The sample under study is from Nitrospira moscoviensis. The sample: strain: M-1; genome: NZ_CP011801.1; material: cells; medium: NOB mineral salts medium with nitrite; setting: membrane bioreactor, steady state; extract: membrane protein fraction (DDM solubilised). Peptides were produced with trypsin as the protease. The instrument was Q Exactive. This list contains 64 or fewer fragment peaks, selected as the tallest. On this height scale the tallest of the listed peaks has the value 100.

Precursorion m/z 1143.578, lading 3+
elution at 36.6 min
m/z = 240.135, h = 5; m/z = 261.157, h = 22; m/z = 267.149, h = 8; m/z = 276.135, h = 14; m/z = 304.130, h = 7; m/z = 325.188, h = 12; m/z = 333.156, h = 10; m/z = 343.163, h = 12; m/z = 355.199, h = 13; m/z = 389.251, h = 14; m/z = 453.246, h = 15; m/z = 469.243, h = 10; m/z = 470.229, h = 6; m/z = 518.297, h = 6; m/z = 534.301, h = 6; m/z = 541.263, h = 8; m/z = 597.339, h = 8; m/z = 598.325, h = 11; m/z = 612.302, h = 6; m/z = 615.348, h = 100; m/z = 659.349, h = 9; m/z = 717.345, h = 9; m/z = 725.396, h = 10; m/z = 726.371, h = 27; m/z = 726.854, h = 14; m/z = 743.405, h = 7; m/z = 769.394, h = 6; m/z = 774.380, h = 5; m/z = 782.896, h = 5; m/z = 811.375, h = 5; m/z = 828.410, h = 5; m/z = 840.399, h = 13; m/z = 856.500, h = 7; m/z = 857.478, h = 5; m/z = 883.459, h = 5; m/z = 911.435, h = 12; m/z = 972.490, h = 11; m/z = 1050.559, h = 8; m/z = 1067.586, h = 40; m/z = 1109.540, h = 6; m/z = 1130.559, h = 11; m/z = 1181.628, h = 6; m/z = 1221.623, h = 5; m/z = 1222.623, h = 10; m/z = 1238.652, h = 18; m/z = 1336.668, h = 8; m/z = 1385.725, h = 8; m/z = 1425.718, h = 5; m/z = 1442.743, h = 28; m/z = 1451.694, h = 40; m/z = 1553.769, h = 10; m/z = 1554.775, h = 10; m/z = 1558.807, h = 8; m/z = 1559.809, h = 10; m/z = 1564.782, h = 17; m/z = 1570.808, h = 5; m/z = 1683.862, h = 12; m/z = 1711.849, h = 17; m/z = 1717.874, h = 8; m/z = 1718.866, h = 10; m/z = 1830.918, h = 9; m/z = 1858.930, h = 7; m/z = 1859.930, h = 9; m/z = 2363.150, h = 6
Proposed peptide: ASYGTGFRAPTLNDLFFQGFGNPNLQPEKNK (confidence 0.99)
Calculated monoisotopic mass: 3427.6949 Da
Explained intensity: 81%
Backbone bonds with an ion: 20 of 30
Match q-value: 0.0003
Source protein: Putative Vitamin B12 transporter BtuB (NITMOv2_1830, A0A0K2GBC1)
Protein positions: 450-480
Species: Nitrospira moscoviensis
Neutral mass: 3427.712 Da
Fragment matches: y2 at 261.157 | y3 at 389.251 | y4 at 518.297 | y5 at 615.348 | y6 at 743.405 | y7 at 856.500 | y9 at 1067.586 | y9^2 at 534.301 | y10 at 1181.628 | y11 at 1238.652 | y12 at 1385.725 | y13 at 1442.743 | y14 at 1570.808 | y15 at 1717.874 | b8 at 840.399 | b9 at 911.435 | b11 at 1109.540 | b12 at 1222.623 | b13 at 1336.668 | b14 at 1451.694 | b15 at 1564.782 | b15^2 at 782.896 | b16 at 1711.849 | b17 at 1858.930 | y5-H2O at 597.339 | y5-NH3 at 598.325 | y6-H2O at 725.396 | y9-NH3 at 1050.559 | y11-NH3 at 1221.623 | y13-NH3 at 1425.718 | y14-NH3 at 1553.769 | b3-H2O at 304.130 | b14-H2O^2 at 717.345 | b15-NH3^2 at 774.380 | a16 at 1683.862 | a17 at 1830.918 | internal FQ at 276.135 | internal PNL at 325.188 | internal FQG at 333.156 | internal LND at 343.163 | internal PEK at 355.199 | internal PNLQ at 453.246 | internal PEKN at 469.243 | internal PTLND at 541.263 | y14-NH3 iso1 at 1554.775 | y15 iso1 at 1718.866 | b17 iso1 at 1859.930